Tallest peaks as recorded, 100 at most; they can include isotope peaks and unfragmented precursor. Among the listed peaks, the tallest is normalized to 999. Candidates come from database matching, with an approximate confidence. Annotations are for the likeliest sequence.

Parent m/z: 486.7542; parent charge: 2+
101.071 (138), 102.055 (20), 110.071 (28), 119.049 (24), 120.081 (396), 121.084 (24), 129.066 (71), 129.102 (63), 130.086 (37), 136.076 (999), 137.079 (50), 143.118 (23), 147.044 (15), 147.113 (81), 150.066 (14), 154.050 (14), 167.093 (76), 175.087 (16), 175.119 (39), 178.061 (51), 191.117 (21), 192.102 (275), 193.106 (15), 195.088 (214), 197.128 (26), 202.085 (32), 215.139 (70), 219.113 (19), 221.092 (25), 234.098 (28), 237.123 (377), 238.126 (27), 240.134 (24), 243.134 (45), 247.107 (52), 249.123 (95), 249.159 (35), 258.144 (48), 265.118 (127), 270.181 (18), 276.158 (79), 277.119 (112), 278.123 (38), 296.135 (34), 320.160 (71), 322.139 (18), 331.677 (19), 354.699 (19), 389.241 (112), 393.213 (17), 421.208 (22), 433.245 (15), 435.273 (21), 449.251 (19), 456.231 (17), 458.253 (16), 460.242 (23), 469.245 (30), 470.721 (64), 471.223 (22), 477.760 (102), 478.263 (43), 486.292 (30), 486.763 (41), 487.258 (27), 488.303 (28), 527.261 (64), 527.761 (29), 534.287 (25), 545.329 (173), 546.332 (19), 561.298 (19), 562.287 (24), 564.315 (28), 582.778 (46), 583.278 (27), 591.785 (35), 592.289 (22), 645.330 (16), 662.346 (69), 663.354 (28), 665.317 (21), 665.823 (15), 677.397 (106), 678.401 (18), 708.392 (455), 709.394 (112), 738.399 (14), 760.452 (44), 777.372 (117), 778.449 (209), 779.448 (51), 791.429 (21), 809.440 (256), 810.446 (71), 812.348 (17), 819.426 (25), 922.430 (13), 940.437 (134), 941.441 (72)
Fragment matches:
ion	m/z
y1 +K	147.113
y2 +E	276.158
y3 +L	389.241
y5 +GV	545.329
y6 +Y	708.392
y6++	354.699
y7 +T	809.440
b2 +YT	265.118
y1-H2O	129.102
y1-NH3	130.086
y2-H2O	258.144
y7-H2O	791.429
b2-H2O	247.107
a2	237.123
LE-CO internal	215.139
YG internal	221.092
LE internal	243.134
GVL internal	270.181
YGV internal	320.160
TYG internal	322.139
TYGV internal	421.208
YGVL internal	433.245
E immonium	102.055
Y immonium	136.076
Y immonium isotope	137.079
a2 isotope	238.126
y5 isotope	546.332
y6 isotope	709.394
y7 isotope	810.446
Candidate: YTYGVLEK, probability 99%
Calculated monoisotopic mass: 971.4964 Da
Mass error: -2.6 ppm
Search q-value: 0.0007
Measured neutral mass: 971.494 Da
Order taken from the database: G4-V5
Probable second peptide in the scan: GAFEIYDTEREK/3 at m/z 486.57, with b2 129.066, y4 561.298, y5 662.346, y6 777.372, y7 940.437

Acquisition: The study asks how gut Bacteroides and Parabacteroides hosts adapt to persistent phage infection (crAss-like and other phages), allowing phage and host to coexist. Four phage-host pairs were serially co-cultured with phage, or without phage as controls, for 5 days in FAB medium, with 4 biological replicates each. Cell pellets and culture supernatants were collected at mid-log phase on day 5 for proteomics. Digest: trypsin. For these measurements the instrument was Orbitrap Exploris 480 and fragmentation was done by HCD.